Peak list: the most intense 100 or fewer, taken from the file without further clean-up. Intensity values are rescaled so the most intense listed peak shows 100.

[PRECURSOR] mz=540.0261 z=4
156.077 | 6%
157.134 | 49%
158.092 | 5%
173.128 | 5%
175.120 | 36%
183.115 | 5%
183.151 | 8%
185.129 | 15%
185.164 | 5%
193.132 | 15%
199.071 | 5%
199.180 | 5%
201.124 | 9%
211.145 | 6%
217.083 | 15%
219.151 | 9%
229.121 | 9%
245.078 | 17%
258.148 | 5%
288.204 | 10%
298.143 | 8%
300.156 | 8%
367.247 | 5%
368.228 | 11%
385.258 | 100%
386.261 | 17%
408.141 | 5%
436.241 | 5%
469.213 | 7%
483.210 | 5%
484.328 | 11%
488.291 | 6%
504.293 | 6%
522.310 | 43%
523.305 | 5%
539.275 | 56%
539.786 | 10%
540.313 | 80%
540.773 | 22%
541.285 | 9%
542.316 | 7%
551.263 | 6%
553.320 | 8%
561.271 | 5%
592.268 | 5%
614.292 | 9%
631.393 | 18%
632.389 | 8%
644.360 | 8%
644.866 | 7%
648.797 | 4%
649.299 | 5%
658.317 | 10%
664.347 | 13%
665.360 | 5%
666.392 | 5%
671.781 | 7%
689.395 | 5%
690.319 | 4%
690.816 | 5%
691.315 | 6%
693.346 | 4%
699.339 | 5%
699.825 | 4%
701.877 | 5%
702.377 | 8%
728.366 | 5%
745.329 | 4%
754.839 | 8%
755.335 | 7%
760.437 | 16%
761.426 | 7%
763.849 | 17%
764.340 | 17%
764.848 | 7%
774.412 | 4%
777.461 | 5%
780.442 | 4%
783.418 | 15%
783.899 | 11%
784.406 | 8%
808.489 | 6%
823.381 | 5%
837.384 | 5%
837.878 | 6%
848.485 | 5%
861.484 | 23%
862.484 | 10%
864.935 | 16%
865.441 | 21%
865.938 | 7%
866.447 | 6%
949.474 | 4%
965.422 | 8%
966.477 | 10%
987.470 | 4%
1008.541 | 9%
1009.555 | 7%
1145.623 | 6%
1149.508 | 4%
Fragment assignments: 175.120: y1+, 288.204: y2+, 385.258: y3+, 193.132: y3++, 484.328: y4+, 631.393: y5+, 760.437: y6+, 861.484: y7+, 1008.541: y8+, 1145.623: y9+, 644.360: y10++, 701.877: y11++, 783.418: y12++, 864.935: y13++, 658.317: y15+++, 185.129: b2+, 300.156: b3+, 592.268: b5+, 1149.508: b9+, 648.797: b10++, 763.849: b12++, 837.384: b13++, 158.092: y1-NH3+, 367.247: y3-H2O+, 368.228: y3-NH3+, 774.412: y12-H2O++, 690.319: b11-H2O++, 690.816: b11-NH3++, 754.839: b12-H2O++, 157.134: a2+, 183.151: internal-PL-CO, 201.124: internal-LD-CO, 211.145: internal-PL, 217.083: internal-DE-CO, 229.121: internal-LD, 245.078: internal-DE, 258.148: internal-DK[+14.0157], 408.141: internal-DEY, 386.261: y3+ isotope, 644.866: y10++ isotope, 649.299: b10++ isotope, 691.315: b11-NH3++ isotope, 702.377: y11++ isotope, 755.335: b12-H2O++ isotope, 862.484: y7+ isotope, 865.441: y13++ isotope, 865.938: y13++ 2nd isotope, 866.447: y13++ 3rd isotope
Proposed sequence: ALDEYYDK[+14.0157]HFTEFVPLR (80%) / ALDEYYD[+14.0157]KHFTEFVPLR (10%)
These differ only in where the modification sits.
Protein: V-type proton ATPase catalytic subunit A (ATP6V1A, P38606) | Organism: Homo sapiens

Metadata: The sample material stems from Homo sapiens. Experimental condition: material: kidney biopsy, formalin-fixed paraffin-embedded; clinical group: focal segmental glomerulosclerosis (children). The protease used was trypsin. The fragmentation method was HCD, and the measurements were made on Q Exactive HF.